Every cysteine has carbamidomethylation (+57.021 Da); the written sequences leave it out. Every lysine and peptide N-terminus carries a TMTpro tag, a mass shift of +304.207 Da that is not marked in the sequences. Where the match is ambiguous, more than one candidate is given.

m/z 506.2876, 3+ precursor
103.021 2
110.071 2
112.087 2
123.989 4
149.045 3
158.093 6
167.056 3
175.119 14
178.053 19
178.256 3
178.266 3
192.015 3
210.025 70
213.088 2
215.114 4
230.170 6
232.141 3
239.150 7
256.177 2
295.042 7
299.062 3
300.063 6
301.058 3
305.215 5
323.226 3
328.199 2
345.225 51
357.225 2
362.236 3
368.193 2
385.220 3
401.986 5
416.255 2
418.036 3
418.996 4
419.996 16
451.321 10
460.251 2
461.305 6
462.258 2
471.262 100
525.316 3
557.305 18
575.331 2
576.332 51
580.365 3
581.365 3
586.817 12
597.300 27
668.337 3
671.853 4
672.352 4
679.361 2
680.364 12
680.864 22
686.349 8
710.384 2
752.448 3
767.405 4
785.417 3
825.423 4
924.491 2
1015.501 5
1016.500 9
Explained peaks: y_1+ +R 175.119 | y_2+ +G 232.141 | y_3+ +I 345.225 | y_4+ +D 460.251 | y_5+ +P 557.305 | y_6+ +E 686.349 | y_8++ +VR 471.262 | b_1+ +G 362.236 | b_2+ +V 461.305 | b_3+ +D 576.332 | b_5++ +VR 416.255 | b_8++ +EPD 586.817 | y_1-NH3+ 158.093 | y_2-NH3+ 215.114 | y_3-NH3+ 328.199 | y_6-H2O+ 668.337 | y_7-NH3+ 825.423 | y_8-NH3+ 924.491 | y_8-H2O++ 462.258 | internal PD 213.088 | internal VR 256.177 | internal VRE 385.220 | imm(R-NH3) 112.087 | cleaved tag 305.215
Sequences that fit:
1. GVDVREPDIGR, 0.99
Modifications: only the fixed ones
Elemental formula: C58[13C]7H110N18[15N]2O21
Calculated monoisotopic mass: 1515.8330 Da
Mass error: +5.3 ppm
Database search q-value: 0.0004
Protein match: C-type mannose receptor 2 (Mrc2, Q64449)
Precursor neutral mass: 1515.841 Da
Order not fixed by the main ion series: V4-R5

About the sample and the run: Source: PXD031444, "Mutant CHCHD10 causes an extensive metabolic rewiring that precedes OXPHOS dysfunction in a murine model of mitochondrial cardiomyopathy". Origin (species): Mus musculus. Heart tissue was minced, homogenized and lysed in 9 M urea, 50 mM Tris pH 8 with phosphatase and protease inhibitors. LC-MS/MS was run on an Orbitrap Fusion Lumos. The sample: material: heart. Proteolysis was carried out with trypsin. Instrument: Orbitrap Fusion Lumos, HCD.